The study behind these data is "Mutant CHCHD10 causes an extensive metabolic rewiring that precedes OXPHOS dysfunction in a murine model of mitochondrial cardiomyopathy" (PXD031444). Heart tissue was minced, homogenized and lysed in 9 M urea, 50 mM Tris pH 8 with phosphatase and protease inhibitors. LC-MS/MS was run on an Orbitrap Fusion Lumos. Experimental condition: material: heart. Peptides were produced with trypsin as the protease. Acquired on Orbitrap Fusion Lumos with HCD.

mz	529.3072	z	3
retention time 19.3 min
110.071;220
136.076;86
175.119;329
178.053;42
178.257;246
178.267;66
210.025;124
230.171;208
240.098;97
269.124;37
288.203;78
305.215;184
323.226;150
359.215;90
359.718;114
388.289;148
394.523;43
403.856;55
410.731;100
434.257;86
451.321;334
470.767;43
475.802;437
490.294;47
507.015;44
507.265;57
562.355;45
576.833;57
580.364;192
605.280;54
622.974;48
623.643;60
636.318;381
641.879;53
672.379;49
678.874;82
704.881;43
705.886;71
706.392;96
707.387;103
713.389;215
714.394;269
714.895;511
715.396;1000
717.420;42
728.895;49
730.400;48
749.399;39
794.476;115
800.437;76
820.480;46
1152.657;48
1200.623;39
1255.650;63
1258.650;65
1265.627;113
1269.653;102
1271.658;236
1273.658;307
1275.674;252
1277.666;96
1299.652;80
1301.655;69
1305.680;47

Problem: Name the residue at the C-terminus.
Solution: Arginine, R.

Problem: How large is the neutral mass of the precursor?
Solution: From (m/z − 1.00728) × 3 we get 1584.900 Da.

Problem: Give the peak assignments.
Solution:
175.119 y1
305.215 cleaved tag
434.257 b1
475.802 y5²⁺
576.833 y7²⁺
636.318 b3
641.879 b6²⁺
749.399 b4
820.480 y4-NH3
1152.657 y7

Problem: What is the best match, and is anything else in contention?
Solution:
1) (tmtpro)-ESDITK(tmtpro)ER (confidence 0.98)

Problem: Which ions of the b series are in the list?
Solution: b1, b3, b4 and b6.

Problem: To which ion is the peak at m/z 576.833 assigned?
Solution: The identity of the m/z 576.833 peak is y7²⁺: the last 7 residues (SDITKER), charge 2+.

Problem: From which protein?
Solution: T-complex protein 1 subunit alpha (Tcp1, P11983), residues 267 to 274.